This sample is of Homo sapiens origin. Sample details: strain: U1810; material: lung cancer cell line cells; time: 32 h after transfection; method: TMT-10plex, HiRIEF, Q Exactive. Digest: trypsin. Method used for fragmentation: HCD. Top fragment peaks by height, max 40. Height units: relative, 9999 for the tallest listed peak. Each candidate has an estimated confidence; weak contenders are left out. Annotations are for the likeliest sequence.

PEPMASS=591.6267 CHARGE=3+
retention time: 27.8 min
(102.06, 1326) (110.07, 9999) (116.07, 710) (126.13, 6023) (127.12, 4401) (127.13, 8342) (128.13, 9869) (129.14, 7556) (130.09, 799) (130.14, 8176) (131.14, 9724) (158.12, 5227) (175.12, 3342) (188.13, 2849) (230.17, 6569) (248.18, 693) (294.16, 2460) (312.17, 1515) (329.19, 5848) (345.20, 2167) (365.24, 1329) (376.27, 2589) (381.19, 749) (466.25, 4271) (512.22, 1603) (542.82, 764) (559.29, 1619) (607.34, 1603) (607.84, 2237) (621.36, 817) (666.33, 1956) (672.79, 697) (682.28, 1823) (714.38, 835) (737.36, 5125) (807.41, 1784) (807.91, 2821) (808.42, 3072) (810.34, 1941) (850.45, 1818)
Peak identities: 175.12 -> y1 +R | 329.19 -> y3 +PG | 466.25 -> y4 +H | 666.33 -> y6 +AE | 737.36 -> y7 +A | 850.45 -> y8 +L | 294.16 -> b2 +(carb)-LH | 381.19 -> b3 +S | 682.28 -> b6 +EGD | 810.34 -> b7 +Q | 312.17 -> y3-NH3 | 102.06 -> immonium E | 110.07 -> immonium H
Best hit: (carb)-LHSEGDQLLAAEHPGR (0.99)
Mods: carbamylation on the N-terminus | Precursor error: -1.1 ppm | Backbone bonds with an ion: 10 of 15 | Observed mass: 1771.858 Da | Stretches of unproven order: L1-H2, E4-D6, A11-E12, P14-G15